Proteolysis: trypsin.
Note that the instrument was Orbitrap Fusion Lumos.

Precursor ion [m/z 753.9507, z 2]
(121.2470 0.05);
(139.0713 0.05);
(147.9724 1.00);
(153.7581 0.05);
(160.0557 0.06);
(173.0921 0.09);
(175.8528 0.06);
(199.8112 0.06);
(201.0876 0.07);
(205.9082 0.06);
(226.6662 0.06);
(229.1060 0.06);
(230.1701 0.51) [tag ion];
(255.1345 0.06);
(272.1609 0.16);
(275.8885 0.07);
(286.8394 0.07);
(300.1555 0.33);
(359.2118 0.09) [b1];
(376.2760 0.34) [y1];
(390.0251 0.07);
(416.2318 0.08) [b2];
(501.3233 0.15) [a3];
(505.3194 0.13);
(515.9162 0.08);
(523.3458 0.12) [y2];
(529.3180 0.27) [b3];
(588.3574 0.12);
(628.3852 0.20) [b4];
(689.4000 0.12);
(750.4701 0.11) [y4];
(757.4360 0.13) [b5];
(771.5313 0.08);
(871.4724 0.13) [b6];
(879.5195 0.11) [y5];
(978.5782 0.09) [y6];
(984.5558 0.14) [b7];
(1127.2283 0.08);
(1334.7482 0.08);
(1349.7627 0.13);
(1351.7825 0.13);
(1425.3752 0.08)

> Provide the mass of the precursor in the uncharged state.
Applying (m/z − 1.00728) × 2 yields 1505.887 Da.

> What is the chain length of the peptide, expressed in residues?
Number of residues: 9.

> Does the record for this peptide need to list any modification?
Reportable modification: yes; a TMT 6/10/11-plex tag on the N-terminus and a TMT 6/10/11-plex tag on K9.

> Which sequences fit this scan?
[TMT6plex]-EGIVENLFK[TMT6plex] (firm)

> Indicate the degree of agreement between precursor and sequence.
Using the theoretical m/z of 753.9502, one obtains an error of +0.6 ppm.

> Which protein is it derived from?
DDB1- and CUL4-associated factor 1 (DCAF1, A0A8P0TJ95), residues 126 to 134 (other genes whose proteins hold it: 1).

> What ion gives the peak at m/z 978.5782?
The ion at m/z 978.5782 is y6, corresponding to the last 6 residues (VENLFK), charge 1+.